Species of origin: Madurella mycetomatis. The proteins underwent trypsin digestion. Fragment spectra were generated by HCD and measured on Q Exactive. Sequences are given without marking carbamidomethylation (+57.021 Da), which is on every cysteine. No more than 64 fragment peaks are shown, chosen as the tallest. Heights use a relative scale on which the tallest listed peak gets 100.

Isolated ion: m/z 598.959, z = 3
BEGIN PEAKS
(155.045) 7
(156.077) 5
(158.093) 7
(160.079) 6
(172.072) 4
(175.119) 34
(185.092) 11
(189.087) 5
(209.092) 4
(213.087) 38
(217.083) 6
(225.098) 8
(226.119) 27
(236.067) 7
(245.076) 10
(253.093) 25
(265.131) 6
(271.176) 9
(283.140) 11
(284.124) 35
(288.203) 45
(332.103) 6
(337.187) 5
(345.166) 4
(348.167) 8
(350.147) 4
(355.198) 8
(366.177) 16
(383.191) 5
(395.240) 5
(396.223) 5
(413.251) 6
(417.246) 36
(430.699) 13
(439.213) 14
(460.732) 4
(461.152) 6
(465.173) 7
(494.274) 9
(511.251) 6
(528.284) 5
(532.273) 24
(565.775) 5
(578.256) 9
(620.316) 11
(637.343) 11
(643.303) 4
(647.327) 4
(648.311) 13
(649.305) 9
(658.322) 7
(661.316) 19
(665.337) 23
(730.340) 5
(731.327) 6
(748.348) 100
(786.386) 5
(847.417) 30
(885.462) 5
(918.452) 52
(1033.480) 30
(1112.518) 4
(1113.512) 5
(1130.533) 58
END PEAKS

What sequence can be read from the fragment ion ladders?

Since the precursor at m/z 598.959 has charge 3+, its neutral mass is 1793.855 Da.

y ions, from the C-terminus, starting at water plus a proton (19.018):
y1 175.119: +156.101 = R
y2 288.203: +113.084 = L/I
y3 417.246: +129.043 = E
y4 532.273: +115.027 = D
y5 661.316: +129.043 = E
y6 748.348: +87.032 = S
y7 847.417: +99.069 = V
y8 918.452: +71.035 = A
y9 1033.480: +115.028 = D
y10 1130.533: +97.053 = P
Taking the last y ion from MH+ leaves 664.33 = an unread stretch

b ions, from the N-terminus, starting at a proton (1.007):
b2 172.072: +171.065 = a gap, perhaps G + N
b4 413.251: +241.179 = a gap, perhaps K + L/I
b6 665.337: +252.086 = a gap, perhaps D + H

Putting the steps together: (171.065 Da)(241.179 Da)(252.086 Da)PDAVSEDELR. This is not a full sequence. L = Leu or Ile.

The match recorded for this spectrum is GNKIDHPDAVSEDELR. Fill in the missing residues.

GN weighs 171.064, for the gap of 171.065.
KI weighs 241.179, for the gap of 241.179.
DH weighs 252.086, for the gap of 252.086.
Total: 1793.854 Da calculated, 1793.855 Da from the precursor.

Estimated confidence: very high
Ions assigned: y6 748.348; y10 1130.533; y8 918.452; y2 288.203; int PD 213.087; y3 417.246; int PDA 284.124; y1 175.119; y7 847.417; y9 1033.480; int DH 253.093; y4 532.273; b6 665.337; y5 661.316; int IDH 366.177; b8 2+ 439.213; b8-NH3 2+ 430.699; b6-NH3 648.311; a6 637.343; b3-NH3 283.140; int PD-CO 185.092; int ED 245.076; y2-NH3 271.176; int KIDH 494.274; int DH-CO 225.098; y1-NH3 158.093; int DHPD 465.173; b2-NH3 155.045; b4 413.251; int SEDE 461.152; int SE 217.083; b5-NH3 511.251; y6-NH3 731.327; int PDAV 383.191; int SE-CO 189.087; y10 2+ 565.775; y6-H2O 730.340; y10-NH3 1113.512; b4-NH3 396.223; b4-H2O 395.240; int DHP 350.147; b2 172.072; y5-H2O 643.303; b6-H2O 647.327; y10-H2O 1112.518